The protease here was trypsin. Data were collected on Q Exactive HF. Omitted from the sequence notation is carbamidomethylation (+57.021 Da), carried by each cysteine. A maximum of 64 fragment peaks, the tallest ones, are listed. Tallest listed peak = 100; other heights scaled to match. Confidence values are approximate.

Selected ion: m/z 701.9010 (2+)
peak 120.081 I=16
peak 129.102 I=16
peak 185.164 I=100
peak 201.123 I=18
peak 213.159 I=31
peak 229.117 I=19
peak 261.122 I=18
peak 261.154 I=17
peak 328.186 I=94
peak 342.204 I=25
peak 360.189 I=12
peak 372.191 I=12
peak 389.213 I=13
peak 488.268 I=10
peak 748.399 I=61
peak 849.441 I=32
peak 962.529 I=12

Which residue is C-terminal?
Lysine (K).

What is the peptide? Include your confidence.
VIDLLTPYVQGGK (99%)

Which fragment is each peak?
a2 185.164 | b3 328.186 | y7 748.399 | y8 849.441 | b2 213.159 | internal IDL 342.204 | internal ID 229.117 | internal ID-28 201.123 | internal PY 261.122 | y3 261.154 | y1-18 129.102 | y4 389.213 | y4-17 372.191 | internal PYV 360.189 | y9 962.529

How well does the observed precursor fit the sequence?
Since the calculated m/z is 701.9007, the error works out to +0.5 ppm.

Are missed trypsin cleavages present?
No, none.

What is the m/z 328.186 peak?
At m/z 328.186 the ion is b3, which denotes the first 3 residues (VID), charge 1+.

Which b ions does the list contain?
b2 and b3.